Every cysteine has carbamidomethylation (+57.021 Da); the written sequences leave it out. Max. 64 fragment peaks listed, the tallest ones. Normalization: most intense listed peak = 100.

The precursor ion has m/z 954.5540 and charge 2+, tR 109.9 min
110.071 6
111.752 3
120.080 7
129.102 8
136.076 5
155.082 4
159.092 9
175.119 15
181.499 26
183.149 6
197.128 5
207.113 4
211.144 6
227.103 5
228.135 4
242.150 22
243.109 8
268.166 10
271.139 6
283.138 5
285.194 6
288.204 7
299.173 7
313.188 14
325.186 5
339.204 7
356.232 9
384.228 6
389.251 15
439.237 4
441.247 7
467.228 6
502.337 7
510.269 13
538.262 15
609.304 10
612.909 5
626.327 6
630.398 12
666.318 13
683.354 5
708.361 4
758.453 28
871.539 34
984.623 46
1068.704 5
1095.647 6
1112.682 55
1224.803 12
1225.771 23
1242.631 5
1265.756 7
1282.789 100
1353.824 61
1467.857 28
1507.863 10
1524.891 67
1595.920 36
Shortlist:
* AGLAAGNAGLQLLQQLTIR [99%]
Molecular formula: C83H146N26O25 | Calculated monoisotopic mass: 1907.0952 Da | Precursor error: -0.9 ppm | Cleavages seen: 16 of 18 | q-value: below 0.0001 | Species: Toxoplasma gondii | Order not shown by the fragments: A1-L3
Fragment ions: 175.12: y1, 242.15: b3, 243.11: int(AGN), 285.19: a4, 288.20: y2, 299.17: int(GLQ), 313.19: b4, 356.23: a5, 384.23: b5, 389.25: y3, 441.25: b6, 502.34: y4, 538.26: b7-NH3, 609.30: b8-NH3, 626.33: b8, 630.40: y5, 666.32: b9-NH3, 683.35: b9, 758.45: y6, 871.54: y7, 984.62: y8, 1095.65: y9-NH3, 1112.68: y9, 1225.77: y10, 1265.76: y11-NH3, 1282.79: y11, 1353.82: y12, 1467.86: y13, 1507.86: y14-NH3, 1524.89: y14, 1595.92: y15

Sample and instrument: The sample originates from Toxoplasma gondii ME49. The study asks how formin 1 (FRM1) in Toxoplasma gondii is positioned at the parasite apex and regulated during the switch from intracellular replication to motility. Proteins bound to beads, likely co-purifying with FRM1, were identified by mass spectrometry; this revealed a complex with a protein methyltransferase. Sample conditions: strain: ME49; extract: in-gel tryptic digest. Cleaved with trypsin. Analysis was carried out on Orbitrap Eclipse.